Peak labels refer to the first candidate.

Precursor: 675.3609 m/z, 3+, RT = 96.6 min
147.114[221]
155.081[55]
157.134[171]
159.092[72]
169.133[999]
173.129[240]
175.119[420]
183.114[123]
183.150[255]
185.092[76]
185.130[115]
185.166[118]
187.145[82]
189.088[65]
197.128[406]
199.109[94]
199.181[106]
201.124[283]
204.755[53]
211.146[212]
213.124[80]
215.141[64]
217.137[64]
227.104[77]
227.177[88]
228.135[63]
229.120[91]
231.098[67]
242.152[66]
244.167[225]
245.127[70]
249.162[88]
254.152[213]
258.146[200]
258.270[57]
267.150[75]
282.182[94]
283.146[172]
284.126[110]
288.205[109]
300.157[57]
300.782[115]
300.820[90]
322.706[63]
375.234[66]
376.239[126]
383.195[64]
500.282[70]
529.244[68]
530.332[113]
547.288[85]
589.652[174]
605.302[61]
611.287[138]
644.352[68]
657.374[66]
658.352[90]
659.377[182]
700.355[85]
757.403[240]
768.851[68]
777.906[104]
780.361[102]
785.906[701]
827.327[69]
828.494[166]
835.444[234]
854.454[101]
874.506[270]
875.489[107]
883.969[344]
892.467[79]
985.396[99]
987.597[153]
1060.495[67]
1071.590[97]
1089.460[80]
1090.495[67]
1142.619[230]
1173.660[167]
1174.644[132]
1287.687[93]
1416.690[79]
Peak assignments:
- y1, 175.119
- int(PVG), 254.152
- b3, 258.146
- int(GPE), 284.126
- y2, 288.205
- int(GEL), 300.157
- int(VGPE), 383.195
- y4, 530.332
- y16(3+), 589.652
- y11(2+), 644.352
- y5, 659.377
- y12-17(2+), 700.355
- y13(2+), 757.403
- y14(2+), 785.906
- y15(2+), 835.444
- y7, 874.506
- y16(2+), 883.969
- y8, 987.597
- y10, 1173.660
- y11, 1287.687
ID: SGLPVGPENGELSKEELIR, near certain, 99%
Mods: none
Molecular formula: C87H146N24O31
Precursor mass error: +1.1 ppm
Intensity explained: 34%
Bond coverage: 12 of 18
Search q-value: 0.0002
Protein: Signal recognition particle receptor subunit alpha (Srpra, Q3KRC3)
Position in protein: 192-210

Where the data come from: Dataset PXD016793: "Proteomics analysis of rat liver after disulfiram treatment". Source species: Rattus norvegicus. Sample conditions: strain: Sprague-Dawley; material: liver; treatment: none (standard diet alone); dose: 0 mg/kg body weight; medium: standard diet; time: 12 weeks. enzyme=trypsin. The instrument in this experiment was Q Exactive; ions were fragmented by HCD.